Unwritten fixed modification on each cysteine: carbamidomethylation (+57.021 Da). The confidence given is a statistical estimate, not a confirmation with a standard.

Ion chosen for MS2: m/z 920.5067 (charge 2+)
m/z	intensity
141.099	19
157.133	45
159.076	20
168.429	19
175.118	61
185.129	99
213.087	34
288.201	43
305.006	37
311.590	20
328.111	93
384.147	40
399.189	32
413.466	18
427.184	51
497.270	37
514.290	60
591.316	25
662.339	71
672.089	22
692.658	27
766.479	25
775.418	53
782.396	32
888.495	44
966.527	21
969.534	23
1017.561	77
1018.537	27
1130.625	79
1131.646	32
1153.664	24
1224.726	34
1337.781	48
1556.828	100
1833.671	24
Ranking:
* LAVPDDVLELIASSIER (prob. 0.99)
Modified residues: none; Calculated mass: 1838.9989 Da; Explained intensity: 53%; Backbone bonds with an ion: 8 of 16; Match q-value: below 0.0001; Order not shown by the fragments: L1-A2, P4-V7, E9-L10, S13-E16
Peak annotations: 157.133 (a2); 159.076 (internal AS); 175.118 (y1); 185.129 (b2); 213.087 (internal PD); 328.111 (internal PDD); 427.184 (internal VPDD); 591.316 (y5); 662.339 (y6); 775.418 (y7); 1017.561 (y9); 1130.625 (y10); 1556.828 (y14)

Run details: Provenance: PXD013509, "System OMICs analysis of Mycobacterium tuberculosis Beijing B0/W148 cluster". The sample material stems from Mycobacterium tuberculosis. Proteogenomic and multi-omics characterisation of Mycobacterium tuberculosis strain RUS_B0, a representative of the Beijing B0/W148 cluster, compared with reference strain H37Rv. Label-free proteomics of cultured cells was combined with genome and RNA-seq data to find expression differences, correct gene start sites and identify new genes; the H37Rv proteome came from a separate dataset. Conditions of this sample: material: cells; medium: Middlebrook 7H9 with OADC; extract: whole-cell lysate, in-gel trypsin digest. Digestion enzyme: trypsin. The instrument in this experiment was Q Exactive.